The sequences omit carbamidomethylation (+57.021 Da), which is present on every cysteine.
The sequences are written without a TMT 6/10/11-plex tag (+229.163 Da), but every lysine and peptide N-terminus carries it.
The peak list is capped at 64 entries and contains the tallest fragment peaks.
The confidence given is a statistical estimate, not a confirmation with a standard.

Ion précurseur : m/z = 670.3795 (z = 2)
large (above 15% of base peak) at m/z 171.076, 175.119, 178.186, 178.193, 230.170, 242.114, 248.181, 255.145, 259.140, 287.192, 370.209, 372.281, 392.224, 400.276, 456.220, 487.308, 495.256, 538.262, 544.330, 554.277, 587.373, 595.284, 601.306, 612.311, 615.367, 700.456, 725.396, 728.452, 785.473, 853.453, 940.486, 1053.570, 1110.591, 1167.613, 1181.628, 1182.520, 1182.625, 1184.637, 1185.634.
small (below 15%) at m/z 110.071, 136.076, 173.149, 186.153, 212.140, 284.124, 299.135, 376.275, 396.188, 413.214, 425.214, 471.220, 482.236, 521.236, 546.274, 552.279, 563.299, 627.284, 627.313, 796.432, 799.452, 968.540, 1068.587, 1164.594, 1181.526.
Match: GISGAIGP[+15.9949]P[+15.9949]GPR (prob. 75%)
Measured neutral mass: 1338.744 Da
Peak labels: 230.170 -> whole tag; 615.367 -> b_5; 785.473 -> b_7; 287.192 -> b_1; 940.486 -> y_10; 728.452 -> b_6; 538.262 -> y_5-17; 372.281 -> a_2; 595.284 -> y_6-17; 400.276 -> b_2; 175.119 -> y_1; 587.373 -> a_5; 544.330 -> b_4; 853.453 -> y_9; 612.311 -> y_6; 255.145 -> y_2-17; 1053.570 -> y_11; 487.308 -> b_3; 725.396 -> y_7; 700.456 -> a_6; 425.214 -> y_4-17; 1068.587 -> b_10; 796.432 -> y_8; 284.124 -> internal GP[+15.9949]P[+15.9949]

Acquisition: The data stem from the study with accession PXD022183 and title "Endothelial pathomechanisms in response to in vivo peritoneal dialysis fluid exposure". Derived from Homo sapiens. Proteolysis: trypsin. Spectra from Q Exactive, fragmentation method HCD.